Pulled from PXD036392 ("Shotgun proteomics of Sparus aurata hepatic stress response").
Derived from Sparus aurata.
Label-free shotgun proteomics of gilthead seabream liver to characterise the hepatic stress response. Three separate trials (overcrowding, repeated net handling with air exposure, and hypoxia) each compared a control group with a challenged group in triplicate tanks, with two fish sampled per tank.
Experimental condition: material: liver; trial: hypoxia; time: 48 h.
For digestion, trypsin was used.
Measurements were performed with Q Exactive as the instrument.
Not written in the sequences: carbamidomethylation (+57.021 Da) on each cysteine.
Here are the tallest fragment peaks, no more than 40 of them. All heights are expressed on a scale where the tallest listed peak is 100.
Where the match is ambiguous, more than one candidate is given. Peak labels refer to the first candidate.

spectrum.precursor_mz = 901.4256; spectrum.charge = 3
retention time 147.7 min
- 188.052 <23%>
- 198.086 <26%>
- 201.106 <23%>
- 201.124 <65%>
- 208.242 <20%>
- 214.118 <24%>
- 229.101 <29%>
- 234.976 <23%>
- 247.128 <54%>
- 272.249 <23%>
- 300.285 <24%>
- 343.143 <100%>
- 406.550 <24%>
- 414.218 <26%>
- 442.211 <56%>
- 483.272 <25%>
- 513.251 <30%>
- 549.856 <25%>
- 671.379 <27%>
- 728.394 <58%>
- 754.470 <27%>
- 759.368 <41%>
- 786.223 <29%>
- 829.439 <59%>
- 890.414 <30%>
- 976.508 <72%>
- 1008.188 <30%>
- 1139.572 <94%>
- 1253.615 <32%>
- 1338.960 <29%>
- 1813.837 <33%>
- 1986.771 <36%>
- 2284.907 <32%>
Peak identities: y2 (247.128) | y7 (759.368) | y8 (890.414) | b6 (728.394) | b7 (829.439) | b8 (976.508) | b9 (1139.572) | b10 (1253.615) | internal PMN (343.143) | internal PMNV (442.211) | internal PMNVA (513.251)
Hits: {"TLRDIETFYNTTVEEMPMNVADL": "90%"}
Monoisotopic mass: 2701.2615 Da; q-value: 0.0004; From protein: RNA helicase (LOC115589498, A0A671XIM0); Location: 388-410; Neutral mass: 2701.255 Da; Peptide ends: one end was not made by the enzyme